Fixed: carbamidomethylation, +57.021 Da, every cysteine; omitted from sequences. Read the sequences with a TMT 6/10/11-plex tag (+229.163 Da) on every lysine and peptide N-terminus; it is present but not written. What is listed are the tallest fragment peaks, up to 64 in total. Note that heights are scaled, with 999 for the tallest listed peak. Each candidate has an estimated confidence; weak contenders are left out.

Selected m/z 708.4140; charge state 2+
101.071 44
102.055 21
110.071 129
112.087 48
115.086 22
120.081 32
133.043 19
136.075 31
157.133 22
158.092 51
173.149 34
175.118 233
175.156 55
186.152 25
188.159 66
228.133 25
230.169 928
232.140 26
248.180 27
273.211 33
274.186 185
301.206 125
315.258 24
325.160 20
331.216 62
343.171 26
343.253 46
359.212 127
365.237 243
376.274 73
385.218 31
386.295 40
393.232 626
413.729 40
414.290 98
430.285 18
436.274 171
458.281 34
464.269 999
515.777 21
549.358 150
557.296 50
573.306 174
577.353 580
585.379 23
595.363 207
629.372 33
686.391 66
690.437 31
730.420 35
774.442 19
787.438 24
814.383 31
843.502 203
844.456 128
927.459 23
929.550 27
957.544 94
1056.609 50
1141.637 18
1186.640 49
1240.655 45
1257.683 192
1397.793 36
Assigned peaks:
- whole tag, 230.169
- b1, 393.232
- a1, 365.237
- y5-NH3, 843.502
- y1, 376.274
- imm(Y), 136.075
- b4, 814.383
- b5, 927.459
- imm(E), 102.055
Leading candidate: YYEELIK
Confidence: 95%
PTMs: only the fixed ones; Elemental formula: C62[13C]8H108N10[15N]2O18; Matched intensity: 30%; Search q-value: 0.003; Taxon: Nematostella vectensis

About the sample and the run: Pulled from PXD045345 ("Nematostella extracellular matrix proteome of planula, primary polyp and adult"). The biological material was derived from Nematostella vectensis. Sample conditions: material: decellularized mesoglea (extracellular matrix). For digestion, trypsin was used. The data come from Q Exactive.